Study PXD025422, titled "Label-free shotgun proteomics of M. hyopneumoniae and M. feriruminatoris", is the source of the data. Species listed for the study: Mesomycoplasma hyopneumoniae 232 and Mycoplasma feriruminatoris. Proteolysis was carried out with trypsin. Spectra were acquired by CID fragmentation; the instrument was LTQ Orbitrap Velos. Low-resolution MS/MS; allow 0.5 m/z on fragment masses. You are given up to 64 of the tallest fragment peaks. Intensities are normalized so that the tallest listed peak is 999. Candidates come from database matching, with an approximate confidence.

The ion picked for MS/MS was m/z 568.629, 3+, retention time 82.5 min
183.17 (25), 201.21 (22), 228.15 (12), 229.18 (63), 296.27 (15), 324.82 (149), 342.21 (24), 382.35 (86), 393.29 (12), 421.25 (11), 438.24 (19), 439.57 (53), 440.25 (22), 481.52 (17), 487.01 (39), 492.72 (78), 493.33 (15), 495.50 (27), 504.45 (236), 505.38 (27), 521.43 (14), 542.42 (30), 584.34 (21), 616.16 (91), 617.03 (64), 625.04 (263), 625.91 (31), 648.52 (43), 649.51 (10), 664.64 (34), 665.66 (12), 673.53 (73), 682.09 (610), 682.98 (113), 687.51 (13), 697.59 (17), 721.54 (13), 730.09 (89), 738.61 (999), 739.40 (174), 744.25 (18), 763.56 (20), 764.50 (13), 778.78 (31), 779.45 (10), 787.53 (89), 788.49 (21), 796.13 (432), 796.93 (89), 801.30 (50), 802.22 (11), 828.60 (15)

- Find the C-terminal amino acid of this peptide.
  R = arginine.

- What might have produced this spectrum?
  LDLNQIEDDGIFRR
Probability: 0.99
Other contenders: -

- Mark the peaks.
  m/z 738.61: y12++
m/z 682.09: y11++
m/z 796.13: y13++
m/z 625.04: y10++
m/z 504.45: y8++
m/z 324.82: y5++
m/z 616.16: y10-H2O++ or y10-NH3++
m/z 382.35: y6++
m/z 492.72: y12+++
m/z 229.18: b2
m/z 648.52: y5
m/z 342.21: b3
m/z 201.21: a2
m/z 584.34: b5
m/z 649.51: y5 M+1